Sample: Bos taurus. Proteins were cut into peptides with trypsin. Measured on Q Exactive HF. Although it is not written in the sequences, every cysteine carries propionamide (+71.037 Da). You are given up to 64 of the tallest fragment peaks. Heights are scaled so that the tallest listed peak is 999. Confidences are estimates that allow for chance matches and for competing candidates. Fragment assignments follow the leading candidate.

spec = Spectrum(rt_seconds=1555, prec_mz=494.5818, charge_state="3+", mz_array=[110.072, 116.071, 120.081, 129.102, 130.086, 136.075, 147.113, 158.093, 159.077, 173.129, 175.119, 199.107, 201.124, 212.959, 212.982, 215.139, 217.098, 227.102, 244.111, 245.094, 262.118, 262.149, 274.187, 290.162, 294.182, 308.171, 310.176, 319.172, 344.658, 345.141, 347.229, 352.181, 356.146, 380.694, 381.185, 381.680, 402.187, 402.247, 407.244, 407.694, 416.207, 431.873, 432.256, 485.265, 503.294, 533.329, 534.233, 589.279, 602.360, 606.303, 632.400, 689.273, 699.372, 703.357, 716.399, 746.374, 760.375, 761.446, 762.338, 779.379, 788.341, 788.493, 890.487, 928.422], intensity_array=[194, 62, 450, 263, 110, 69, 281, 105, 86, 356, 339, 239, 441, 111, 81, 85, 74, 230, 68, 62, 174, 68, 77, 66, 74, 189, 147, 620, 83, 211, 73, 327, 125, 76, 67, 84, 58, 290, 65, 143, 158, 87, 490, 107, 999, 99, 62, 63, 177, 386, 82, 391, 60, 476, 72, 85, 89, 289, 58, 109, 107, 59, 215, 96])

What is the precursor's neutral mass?
1480.724 Da, found by subtracting 1.00728 from the m/z and multiplying the difference by 3.

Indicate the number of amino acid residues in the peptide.
14 residues in total.

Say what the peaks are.
175.119 (y1), 262.149 (y2), 319.172 (y3), 432.256 (y4), 606.303 (y5), 703.357 (y6), 352.181 (y6++), 760.375 (y7), 380.694 (y7++), 308.171 (b3), 407.244 (b4), 779.379 (b8), 158.093 (y1-NH3), 589.279 (y5-NH3), 290.162 (b3-H2O), 381.185 (b8-H2O++), 381.680 (b8-NH3++), 110.072 (H immonium)

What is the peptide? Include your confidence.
{"GLHVSNNGPCLGSR": "secure"}
Likely co-fragmented peptide: FNSANDDNVTQVR (3+), giving 262.118 (b2), 274.187 (y2), 402.247 (y3), 503.294 (y4), 534.233 (b5), 602.360 (y5)